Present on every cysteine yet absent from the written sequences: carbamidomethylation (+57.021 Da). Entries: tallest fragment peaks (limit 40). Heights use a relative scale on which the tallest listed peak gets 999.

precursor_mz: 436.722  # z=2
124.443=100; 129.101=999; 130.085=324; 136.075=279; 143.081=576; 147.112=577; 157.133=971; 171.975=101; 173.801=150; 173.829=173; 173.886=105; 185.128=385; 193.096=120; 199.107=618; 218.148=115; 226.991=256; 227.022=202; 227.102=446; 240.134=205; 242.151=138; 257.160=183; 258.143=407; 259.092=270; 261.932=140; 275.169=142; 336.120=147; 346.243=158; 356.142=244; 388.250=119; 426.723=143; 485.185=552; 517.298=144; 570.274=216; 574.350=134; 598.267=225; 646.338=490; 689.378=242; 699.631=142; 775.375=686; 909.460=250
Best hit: PEEELQK - confident, 99%
Chemical formula: C37H61N9O15
Explained intensity: 56%
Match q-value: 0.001
Protein: Treacle protein (TCOF1, Q13428)
Protein positions: 1417-1423
Protein's organism: Homo sapiens
Precursor neutral mass: 871.429 Da
Specificity: one end was not made by the enzyme
Stretches of unproven order: none
Fragment annotation:
129.101	y1-H2O
130.085	y1-NH3
147.112	y1
199.107	a2
227.102	b2
257.160	y2-H2O
258.143	y2-NH3
259.092	internal EE
275.169	y2
356.142	b3
388.250	y3
485.185	b4
517.298	y4
570.274	a5
598.267	b5
646.338	y5
775.375	y6

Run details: The sample was taken from Homo sapiens. The sample: treatment: empty vector. The peptides come from proteins digested with trypsin. Instrument = Orbitrap Exploris 480; fragmentation = HCD.